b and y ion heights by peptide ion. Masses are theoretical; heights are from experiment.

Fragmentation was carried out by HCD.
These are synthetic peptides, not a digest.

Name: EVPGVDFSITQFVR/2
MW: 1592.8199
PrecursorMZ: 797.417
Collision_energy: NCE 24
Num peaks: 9
229.118 20 b2
650.362 30 y5
683.362 999 y12++
763.446 10 y6
850.478 40 y7
997.547 30 y8
1112.573 60 y9
1268.663 10 y11
1365.716 60 y12

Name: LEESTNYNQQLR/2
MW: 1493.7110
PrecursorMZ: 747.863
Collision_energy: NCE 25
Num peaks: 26
175.119 290 y1
243.134 999 b2
288.203 230 y2
372.177 370 b3
416.262 270 y3
459.209 110 b4
468.238 20 y7++
518.762 50 y8++
544.320 260 y4
560.256 50 b5
562.278 40 y9++
626.799 270 y10++
658.363 749 y5
674.299 80 b6
691.321 80 y11++
821.426 559 y6
837.362 80 b7
935.469 579 y7
951.405 20 b8
1036.517 420 y8
1079.464 30 b9
1123.549 579 y9
1207.523 30 b10
1252.592 569 y10
1320.607 20 b11
1381.634 30 y11

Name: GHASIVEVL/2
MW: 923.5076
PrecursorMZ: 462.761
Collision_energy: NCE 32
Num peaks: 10
132.102 999 y1
195.088 240 b2
231.170 80 y2
266.125 390 b3
353.157 220 b4
397.214 70 b8++
466.241 120 b5
565.309 190 b6
694.352 280 b7
793.420 190 b8